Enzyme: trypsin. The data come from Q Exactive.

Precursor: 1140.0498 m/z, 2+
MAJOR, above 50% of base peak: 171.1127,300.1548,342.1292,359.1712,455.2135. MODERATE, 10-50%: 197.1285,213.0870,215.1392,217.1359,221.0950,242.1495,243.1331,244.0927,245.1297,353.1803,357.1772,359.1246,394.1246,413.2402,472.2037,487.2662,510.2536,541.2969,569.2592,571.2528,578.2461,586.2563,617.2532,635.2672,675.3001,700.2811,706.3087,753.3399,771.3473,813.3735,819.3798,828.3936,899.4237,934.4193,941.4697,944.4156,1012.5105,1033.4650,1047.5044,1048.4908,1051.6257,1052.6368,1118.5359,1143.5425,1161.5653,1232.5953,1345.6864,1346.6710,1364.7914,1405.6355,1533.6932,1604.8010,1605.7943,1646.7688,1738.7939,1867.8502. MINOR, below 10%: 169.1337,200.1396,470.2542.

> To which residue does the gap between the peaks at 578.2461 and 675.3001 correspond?
They sit 97.0540 apart, and that matches proline (P) (residue mass 97.0528).

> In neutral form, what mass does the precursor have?
2278.085 Da, obtained as 2 × (m/z − 1.00728).

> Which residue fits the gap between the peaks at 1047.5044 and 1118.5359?
The spacing comes out at 71.0315. That corresponds to alanine (A), residue mass 71.0371.

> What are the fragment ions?
| m/z | ion |
|---|---|
| 221.0950 | y2 +MA |
| 578.2461 | y5 +DEL |
| 675.3001 | y6 +P |
| 1033.4650 | y9 +PFN |
| 1161.5653 | y10 +K |
| 1232.5953 | y11 +A |
| 1345.6864 | y12 +L |
| 1738.7939 | y15 +DDY |
| 171.1127 | b2 +GL |
| 300.1548 | b3 +E |
| 413.2402 | b4 +L |
| 470.2542 | b5 +G |
| 541.2969 | b6 +A |
| 771.3473 | b8 +DD |
| 934.4193 | b9 +Y |
| 1047.5044 | b10 +L |
| 1118.5359 | b11 +A |
| 1604.8010 | b15 |
| 1143.5425 | y10-H2O |
| 753.3399 | b8-H2O |
| 242.1495 | int. LGA |
| 244.0927 | int. GAD |
| 342.1292 | int. PDE |
| 357.1772 | int. LGAD |
| 359.1712 | int. PFN |
| 394.1246 | int. DDY |
| 455.2135 | int. PDEL |
| 487.2662 | int. KPFN |
| 571.2528 | int. PFNPD |
| 586.2563 | int. PDELM |
| 1605.7943 | b15 M+1 |

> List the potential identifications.
GLELGADDYLAKPFNPDELMA, probability 99%

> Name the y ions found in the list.
y2, y5, y6, y9, y10, y11, y12 and y15.

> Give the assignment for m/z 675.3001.
Peak m/z 675.3001 -> y6: the last 6 residues (PDELMA), charge 1+.